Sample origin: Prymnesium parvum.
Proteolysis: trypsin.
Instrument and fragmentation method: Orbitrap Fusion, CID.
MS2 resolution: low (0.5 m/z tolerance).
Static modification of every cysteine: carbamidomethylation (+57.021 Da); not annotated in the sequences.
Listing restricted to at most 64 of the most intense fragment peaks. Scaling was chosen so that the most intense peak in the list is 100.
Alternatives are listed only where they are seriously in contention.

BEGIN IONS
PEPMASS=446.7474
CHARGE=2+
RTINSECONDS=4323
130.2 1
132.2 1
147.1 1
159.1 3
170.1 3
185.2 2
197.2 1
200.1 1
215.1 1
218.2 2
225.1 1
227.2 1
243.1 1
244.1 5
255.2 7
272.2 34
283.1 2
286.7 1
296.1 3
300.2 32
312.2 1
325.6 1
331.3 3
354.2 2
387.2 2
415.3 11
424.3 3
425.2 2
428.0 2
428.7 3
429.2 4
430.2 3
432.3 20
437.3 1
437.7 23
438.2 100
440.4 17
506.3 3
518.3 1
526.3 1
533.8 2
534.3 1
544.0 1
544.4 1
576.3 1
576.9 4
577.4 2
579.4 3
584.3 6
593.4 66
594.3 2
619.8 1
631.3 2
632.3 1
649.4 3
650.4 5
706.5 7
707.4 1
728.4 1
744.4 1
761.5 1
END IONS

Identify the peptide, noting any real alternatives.
- WLSYVPK (99%)

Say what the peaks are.
244.1,y2
506.3,y4
593.4,y5
706.5,y6
300.2,b2
387.2,b3
649.4,b5
283.1,b2-NH3
631.3,b5-H2O
272.2,a2
438.2,p-H2O^2+
594.3,y5 isotope
632.3,b5-H2O isotope
707.4,y6 isotope

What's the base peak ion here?
You are looking at p-H2O^2+ at m/z 438.2, which corresponds to the whole peptide after loss of water.

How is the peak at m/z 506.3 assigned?
The ion observed at m/z 506.3 is y4. It represents the last 4 residues (YVPK), charge 1+.